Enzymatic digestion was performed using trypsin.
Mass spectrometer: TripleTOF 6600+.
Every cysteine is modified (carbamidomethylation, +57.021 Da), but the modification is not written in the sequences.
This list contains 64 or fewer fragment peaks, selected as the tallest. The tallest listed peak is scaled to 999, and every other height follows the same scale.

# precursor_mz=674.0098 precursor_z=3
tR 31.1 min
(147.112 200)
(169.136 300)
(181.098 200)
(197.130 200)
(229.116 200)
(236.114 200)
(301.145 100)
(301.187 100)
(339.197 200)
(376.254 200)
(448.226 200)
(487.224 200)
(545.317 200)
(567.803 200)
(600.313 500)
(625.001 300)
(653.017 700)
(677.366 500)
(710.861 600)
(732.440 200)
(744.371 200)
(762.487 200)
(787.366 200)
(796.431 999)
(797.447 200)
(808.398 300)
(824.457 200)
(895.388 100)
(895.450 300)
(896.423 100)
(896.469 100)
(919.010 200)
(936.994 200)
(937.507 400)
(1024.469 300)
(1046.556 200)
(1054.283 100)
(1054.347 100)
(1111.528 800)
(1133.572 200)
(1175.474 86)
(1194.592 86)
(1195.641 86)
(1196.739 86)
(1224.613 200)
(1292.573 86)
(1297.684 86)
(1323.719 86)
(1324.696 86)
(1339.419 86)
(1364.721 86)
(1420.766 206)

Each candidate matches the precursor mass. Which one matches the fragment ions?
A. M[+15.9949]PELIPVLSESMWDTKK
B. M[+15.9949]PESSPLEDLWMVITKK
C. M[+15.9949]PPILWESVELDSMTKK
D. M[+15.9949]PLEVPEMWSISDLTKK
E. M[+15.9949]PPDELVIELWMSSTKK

Choice A, M[+15.9949]PELIPVLSESMWDTKK.

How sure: very high
Fragment ions: y1 = 147.112; b2-CH4SO = 181.098; int. PV = 197.130; y3 = 376.254; y7++ = 448.226; b4 = 487.224; b5 = 600.313; y16+++ = 625.001; y5 = 677.366; y12++ = 710.861; b7 = 796.431; y6 = 808.398; y7 = 895.450; y16++ = 936.994; y8 = 1024.469; y9 = 1111.528; b11-H2O = 1194.592; y10 = 1224.613